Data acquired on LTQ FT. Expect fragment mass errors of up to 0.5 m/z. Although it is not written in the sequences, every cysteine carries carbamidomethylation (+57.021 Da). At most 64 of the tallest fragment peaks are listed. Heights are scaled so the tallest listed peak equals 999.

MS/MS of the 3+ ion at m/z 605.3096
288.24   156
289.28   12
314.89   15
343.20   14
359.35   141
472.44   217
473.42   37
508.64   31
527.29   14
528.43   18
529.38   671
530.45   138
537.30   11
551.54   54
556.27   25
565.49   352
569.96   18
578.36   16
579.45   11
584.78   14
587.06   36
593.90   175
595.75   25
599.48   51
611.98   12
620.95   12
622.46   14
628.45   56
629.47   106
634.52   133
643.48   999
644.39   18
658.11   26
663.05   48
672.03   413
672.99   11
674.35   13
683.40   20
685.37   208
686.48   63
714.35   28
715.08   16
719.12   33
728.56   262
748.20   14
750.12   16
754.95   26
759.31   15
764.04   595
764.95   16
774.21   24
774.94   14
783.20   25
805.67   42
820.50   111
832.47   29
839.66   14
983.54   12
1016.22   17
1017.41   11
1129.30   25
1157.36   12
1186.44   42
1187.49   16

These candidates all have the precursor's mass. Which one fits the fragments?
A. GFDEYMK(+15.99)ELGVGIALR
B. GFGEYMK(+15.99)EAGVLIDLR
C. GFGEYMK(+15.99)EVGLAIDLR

A.

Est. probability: 99%
Matched peaks: 288.24 = y2, 359.35 = y3, 472.44 = y4, 529.38 = y5, 628.45 = y6, 685.37 = y7, 805.67 = y14²⁺, 508.64 = b8²⁺, 565.49 = b9²⁺, 1186.44 = b10, 593.90 = b10²⁺, 643.48 = b11²⁺, 672.03 = b12²⁺, 728.56 = b13²⁺, 764.04 = b14²⁺, 820.50 = b15²⁺, 556.27 = b9-H2O²⁺, 634.52 = b11-H2O²⁺, 663.05 = b12-H2O²⁺, 754.95 = b14-H2O²⁺, 599.48 = prec-H2O³⁺, 473.42 = y4+i, 530.45 = y5+i, 686.48 = y7+i, 1187.49 = b10+i